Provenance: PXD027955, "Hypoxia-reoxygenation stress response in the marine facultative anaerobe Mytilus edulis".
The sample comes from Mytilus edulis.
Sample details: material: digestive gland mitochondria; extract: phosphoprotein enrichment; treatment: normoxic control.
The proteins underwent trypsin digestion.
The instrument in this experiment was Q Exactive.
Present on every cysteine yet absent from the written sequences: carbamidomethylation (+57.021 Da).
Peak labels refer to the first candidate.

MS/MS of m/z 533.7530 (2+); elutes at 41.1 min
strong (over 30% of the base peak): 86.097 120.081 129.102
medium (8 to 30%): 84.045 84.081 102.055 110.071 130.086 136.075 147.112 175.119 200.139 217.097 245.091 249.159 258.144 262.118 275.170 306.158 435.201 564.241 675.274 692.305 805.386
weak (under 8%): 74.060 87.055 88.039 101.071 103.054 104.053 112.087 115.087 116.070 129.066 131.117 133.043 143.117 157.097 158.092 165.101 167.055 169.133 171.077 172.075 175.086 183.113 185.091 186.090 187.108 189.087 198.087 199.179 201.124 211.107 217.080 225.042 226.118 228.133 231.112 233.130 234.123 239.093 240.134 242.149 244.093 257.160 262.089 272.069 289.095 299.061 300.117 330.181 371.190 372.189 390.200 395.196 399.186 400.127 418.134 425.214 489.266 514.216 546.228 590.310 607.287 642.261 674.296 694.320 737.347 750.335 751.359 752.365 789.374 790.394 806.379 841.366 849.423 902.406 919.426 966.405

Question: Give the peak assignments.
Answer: 147.112 (y1) | 275.170 (y2) | 435.201 (y3) | 564.241 (y4) | 692.305 (y5) | 805.386 (y6) | 919.426 (y7) | 262.118 (b2) | 129.102 (y1-H2O) | 130.086 (y1-NH3) | 257.160 (y2-H2O) | 258.144 (y2-NH3) | 546.228 (y4-H2O) | 674.296 (y5-H2O) | 675.274 (y5-NH3) | 902.406 (y7-NH3) | 245.091 (b2-NH3) | 234.123 (a2) | 200.139 (internal NI-CO) | 228.133 (internal NI) | 242.149 (internal IQ) | 289.095 (internal CQ) | 371.190 (internal IQE) | 84.045 (immonium E-H2O) | 84.081 (immonium K-NH3) | 86.097 (immonium L/I) | 87.055 (immonium N) | 101.071 (immonium Q) | 102.055 (immonium E) | 120.081 (immonium F) | 133.043 (immonium C(cam))

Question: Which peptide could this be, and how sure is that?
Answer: FNIQECQK - secure, 99%

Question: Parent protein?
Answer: PLXNA (MEDL_46096, A0A8S3TIR9), residues 352 to 359 (shared; other genes: 1).